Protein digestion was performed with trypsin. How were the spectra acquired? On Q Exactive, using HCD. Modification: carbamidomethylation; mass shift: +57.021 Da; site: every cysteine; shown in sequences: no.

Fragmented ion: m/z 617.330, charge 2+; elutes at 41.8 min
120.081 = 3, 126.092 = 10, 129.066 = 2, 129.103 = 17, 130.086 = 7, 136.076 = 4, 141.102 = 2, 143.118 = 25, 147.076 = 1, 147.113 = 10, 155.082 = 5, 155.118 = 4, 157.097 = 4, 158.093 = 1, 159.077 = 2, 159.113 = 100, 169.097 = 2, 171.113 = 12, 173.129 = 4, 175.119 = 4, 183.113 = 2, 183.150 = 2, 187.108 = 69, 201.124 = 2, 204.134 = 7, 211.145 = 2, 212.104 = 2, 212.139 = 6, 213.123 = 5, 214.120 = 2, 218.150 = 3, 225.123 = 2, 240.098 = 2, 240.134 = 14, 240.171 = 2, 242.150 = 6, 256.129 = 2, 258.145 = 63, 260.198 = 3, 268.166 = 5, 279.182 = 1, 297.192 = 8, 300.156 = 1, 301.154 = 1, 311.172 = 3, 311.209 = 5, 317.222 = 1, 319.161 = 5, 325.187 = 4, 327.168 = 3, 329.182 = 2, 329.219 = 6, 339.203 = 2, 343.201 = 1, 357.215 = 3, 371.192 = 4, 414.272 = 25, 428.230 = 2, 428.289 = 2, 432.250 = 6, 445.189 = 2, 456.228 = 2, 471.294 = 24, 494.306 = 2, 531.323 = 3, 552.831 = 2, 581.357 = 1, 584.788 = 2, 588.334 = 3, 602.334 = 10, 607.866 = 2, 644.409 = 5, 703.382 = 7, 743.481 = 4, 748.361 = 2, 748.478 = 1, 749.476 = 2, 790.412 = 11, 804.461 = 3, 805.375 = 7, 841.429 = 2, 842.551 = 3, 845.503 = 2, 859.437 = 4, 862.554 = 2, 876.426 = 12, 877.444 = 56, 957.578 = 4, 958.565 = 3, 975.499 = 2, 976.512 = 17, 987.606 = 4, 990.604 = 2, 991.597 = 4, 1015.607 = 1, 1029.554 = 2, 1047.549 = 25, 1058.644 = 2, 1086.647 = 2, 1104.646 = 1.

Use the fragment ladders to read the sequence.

The precursor appears at m/z 617.330 with charge 2+; its neutral mass is 1232.645 Da.

y series from the C-terminal end, starting value H2O + H+ (19.018):
y1 147.113: +128.095 = K
y2 260.198: +113.085 = L/I
y3 317.222: +57.024 = G
y4 414.272: +97.050 = P
y5 471.294: +57.022 = G
y6 602.334: +131.040 = M
y7 703.382: +101.048 = T
y8 790.412: +87.030 = S
y9 877.444: +87.032 = S
y10 976.512: +99.068 = V
y11 1047.549: +71.037 = A
From the last y ion to the intact peptide (MH+): 186.10 = tentatively S + V, order unknown

Reading the b ions from the N-terminus, with a proton (1.007) as the start:
b2 187.108: +186.101 = tentatively S + V, order unknown
b3 258.145: +71.037 = A
b4 357.215: +99.070 = V

Result: [186.101 Da]AVSSTMGPGLK, incomplete where a mass is shown. Each L may be isoleucine.

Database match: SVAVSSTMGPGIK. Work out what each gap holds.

186.101 Da is SV, whose residues add up to 186.100.
Total: 1232.643 Da calculated, 1232.645 Da from the precursor.

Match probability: 99%
Ions assigned: 147.11 = y1 | 260.20 = y2 | 317.22 = y3 | 414.27 = y4 | 471.29 = y5 | 602.33 = y6 | 703.38 = y7 | 790.41 = y8 | 877.44 = y9 | 976.51 = y10 | 1047.55 = y11 | 187.11 = b2 | 258.15 = b3 | 357.22 = b4 | 129.10 = y1-H2O | 130.09 = y1-NH3 | 859.44 = y9-H2O | 1029.55 = y11-H2O | 169.10 = b2-H2O | 240.13 = b3-H2O | 339.20 = b4-H2O | 159.11 = a2 | 329.22 = a4 | 143.12 = internal-VA-CO | 155.08 = internal-GP | 171.11 = internal-VA | 212.10 = internal-GPG | 268.17 = internal-PGI | 325.19 = internal-GPGI